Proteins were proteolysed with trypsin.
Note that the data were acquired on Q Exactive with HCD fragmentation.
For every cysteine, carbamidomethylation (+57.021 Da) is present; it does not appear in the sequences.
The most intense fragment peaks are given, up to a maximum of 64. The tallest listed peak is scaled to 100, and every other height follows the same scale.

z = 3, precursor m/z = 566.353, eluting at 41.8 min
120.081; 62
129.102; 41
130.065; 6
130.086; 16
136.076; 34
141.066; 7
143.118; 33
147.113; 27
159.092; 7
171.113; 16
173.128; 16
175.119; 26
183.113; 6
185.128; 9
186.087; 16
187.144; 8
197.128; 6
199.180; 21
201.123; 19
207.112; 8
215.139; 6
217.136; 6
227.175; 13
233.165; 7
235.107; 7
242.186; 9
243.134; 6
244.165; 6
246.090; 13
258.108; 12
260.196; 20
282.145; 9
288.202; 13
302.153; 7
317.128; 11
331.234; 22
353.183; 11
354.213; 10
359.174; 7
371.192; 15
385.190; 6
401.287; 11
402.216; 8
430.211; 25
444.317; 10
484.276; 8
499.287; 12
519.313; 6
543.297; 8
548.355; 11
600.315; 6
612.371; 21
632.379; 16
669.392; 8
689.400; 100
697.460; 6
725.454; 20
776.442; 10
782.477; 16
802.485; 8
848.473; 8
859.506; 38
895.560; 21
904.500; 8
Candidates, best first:
1. LKQEILLGIGGMLALK	0.99
Mods: none | Molecular formula: C78H141N19O20S | Matched intensity: 45% | Bonds covered: 12 of 15
Assigned peaks: 147.113 [y1] | 260.196 [y2] | 331.234 [y3] | 444.317 [y4] | 632.379 [y6] | 689.400 [y7] | 802.485 [y8] | 859.506 [y9] | 242.186 [b2] | 499.287 [b4] | 612.371 [b5] | 725.454 [b6] | 895.560 [b8] | 129.102 [y1-H2O] | 130.086 [y1-NH3] | 697.460 [a6] | 246.090 [internal GGM] | 302.153 [internal GML] | 353.183 [internal QEI-H2O] | 359.174 [internal IGGM] | 371.192 [internal QEI] | 484.276 [internal QEIL]
Likely also present: ISFSLSGTGANNFILR [z=3] - 175.119 [y1] | 201.123 [b2] | 288.202 [y2] | 401.287 [y3] | 548.355 [y4] | 776.442 [y6] | 904.500 [y8]